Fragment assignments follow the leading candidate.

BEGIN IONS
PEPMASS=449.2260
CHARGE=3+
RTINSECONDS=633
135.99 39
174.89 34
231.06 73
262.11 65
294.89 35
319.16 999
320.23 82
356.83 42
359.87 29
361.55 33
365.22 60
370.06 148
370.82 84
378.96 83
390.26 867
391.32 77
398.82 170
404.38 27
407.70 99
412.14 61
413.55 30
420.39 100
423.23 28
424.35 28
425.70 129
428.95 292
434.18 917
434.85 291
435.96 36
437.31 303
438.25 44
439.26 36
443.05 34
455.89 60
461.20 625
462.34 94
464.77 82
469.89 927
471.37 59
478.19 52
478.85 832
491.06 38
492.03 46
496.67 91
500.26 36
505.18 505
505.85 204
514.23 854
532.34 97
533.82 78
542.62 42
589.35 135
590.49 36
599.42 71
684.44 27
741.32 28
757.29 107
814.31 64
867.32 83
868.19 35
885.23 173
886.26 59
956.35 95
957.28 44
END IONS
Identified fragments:
ion	m/z
y_2 +SR	262.11
y_3 +G	319.16
y_4 +A	390.26
y_5 +A	461.20
y_6 +A	532.34
y_7 +G	589.35
b_4	471.37
b_5 +Q	599.42
b_7 +GT	757.29
b_7^2+	378.96
b_8 +G	814.31
b_8^2+	407.70
b_9 +A	885.23
b_10 +A	956.35
b_10^2+	478.85
b_11^2+ +A	514.23
b_8-H2O^2+	398.82
b_9-H2O	867.32
b_9-H2O^2+	434.18
b_10-H2O^2+	469.89
b_11-H2O^2+	505.18
b_7-H2O^2+ or y_12-H2O^3+	370.06
y_4 isotope	391.32
y_5 isotope	462.34
y_7 isotope	590.49
b_9-H2O isotope	868.19
b_9 isotope	886.26
b_10 isotope	957.28
Suggested sequence: YGHIQGTGAAAGSR
Confidence: 99%
Close rivals: none found
PTMs: none
Calculated mass: 1344.6535 Da
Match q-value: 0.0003
Protein match: Protein translocase subunit SecY (secY, B2UQN0)
Taxon: Akkermansia muciniphila
Observed mass: 1344.656 Da
Order not fixed by the main ion series: Y1-I4, G6-T7, S13-R14

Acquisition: Biological source: Akkermansia muciniphila ATCC BAA-835. Recorded for this sample: strain: Muc T (ATCC BAA-835); material: cells; genotype: wild type; medium: basal medium with 0.5% purified mucin; time: 15 h. Proteolysis: trypsin. Run on LTQ Orbitrap, fragmented with CID. The fragment scans are low resolution (about ±0.5 m/z).